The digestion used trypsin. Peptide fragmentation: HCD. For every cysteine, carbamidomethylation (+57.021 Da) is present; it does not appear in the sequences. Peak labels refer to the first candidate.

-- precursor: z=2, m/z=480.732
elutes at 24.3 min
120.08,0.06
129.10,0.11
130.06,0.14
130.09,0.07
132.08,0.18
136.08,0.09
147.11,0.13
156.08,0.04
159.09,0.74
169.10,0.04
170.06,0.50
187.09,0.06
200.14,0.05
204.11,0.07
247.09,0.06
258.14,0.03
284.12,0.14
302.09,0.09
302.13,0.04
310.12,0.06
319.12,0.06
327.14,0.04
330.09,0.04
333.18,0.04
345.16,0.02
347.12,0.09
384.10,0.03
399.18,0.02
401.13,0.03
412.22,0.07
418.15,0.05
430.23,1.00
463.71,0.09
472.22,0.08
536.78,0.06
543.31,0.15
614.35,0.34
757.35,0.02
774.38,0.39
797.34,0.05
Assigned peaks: y1+ at 147.11; y3+ at 333.18; y4+ at 430.23; y5+ at 543.31; y6+ at 614.35; y7+ at 774.38; b2+ at 347.12; b3+ at 418.15; y1-H2O+ at 129.10; y1-NH3+ at 130.09; y2-H2O+ at 258.14; y4-H2O+ at 412.22; y7-NH3+ at 757.35; a2+ at 319.12; prec-NH3++ at 472.22; internal-PGE at 284.12; internal-CAL at 345.16; imm(W) at 159.09
Likeliest peptide: WCALPGEK (confident)
Elemental formula: C43H65N11O12S | Backbone bonds with an ion: 6 of 7 | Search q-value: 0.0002 | Precursor neutral mass: 959.449 Da | Order not fixed by the main ion series: G6-E7